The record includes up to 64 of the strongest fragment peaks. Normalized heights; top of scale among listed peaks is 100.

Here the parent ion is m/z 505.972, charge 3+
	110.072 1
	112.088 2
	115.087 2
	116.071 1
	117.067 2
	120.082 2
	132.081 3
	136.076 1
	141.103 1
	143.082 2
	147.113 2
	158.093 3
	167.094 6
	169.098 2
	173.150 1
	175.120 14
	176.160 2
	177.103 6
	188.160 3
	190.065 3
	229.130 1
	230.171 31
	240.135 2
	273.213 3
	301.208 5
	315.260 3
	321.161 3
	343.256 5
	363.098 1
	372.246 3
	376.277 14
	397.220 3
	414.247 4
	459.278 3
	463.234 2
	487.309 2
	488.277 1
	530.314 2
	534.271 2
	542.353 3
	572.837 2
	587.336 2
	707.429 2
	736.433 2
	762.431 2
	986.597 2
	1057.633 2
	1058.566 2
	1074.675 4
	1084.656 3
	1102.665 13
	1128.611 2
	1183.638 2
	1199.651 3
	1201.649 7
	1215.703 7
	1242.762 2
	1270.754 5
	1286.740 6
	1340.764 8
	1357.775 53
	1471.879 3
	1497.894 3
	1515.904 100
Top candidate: (tmt)-AASAGTGK(tmt)PAAR
Confidence: 99%
Next best: none
Mods: a TMT 6/10/11-plex tag on the N-terminus and a TMT 6/10/11-plex tag on K8; Explained intensity: 55%; Protein match: Hypothetical membrane associated protein (H16_A0141, Q0KFC8); Organism: Cupriavidus necator; Residues whose order the peaks leave open: T6-K8, P9-A10
Matched peaks:
  112.088 imm R-17
  158.093 y1-17
  175.120 y1
  229.130 y2-17
  230.171 tag ion
  273.213 a1
  301.208 b1
  372.246 b2
  397.220 y4-17
  414.247 y4
  459.278 b3
  530.314 b4
  572.837 y10^2+
  587.336 b5
  986.597 y8
  1057.633 y9
  1074.675 a8
  1084.656 b8-18
  1102.665 b8
  1215.703 y11
  1242.762 a10
  1270.754 b10
  1515.904 prec

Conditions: Derived from Cupriavidus necator H16. The sample: strain: H16; material: cells. Digestion was done with trypsin. Tandem mass spectra were obtained on Q Exactive. The peak lists were processed by MaxQuant, which moves fragments of known charge to their 1+ m/z.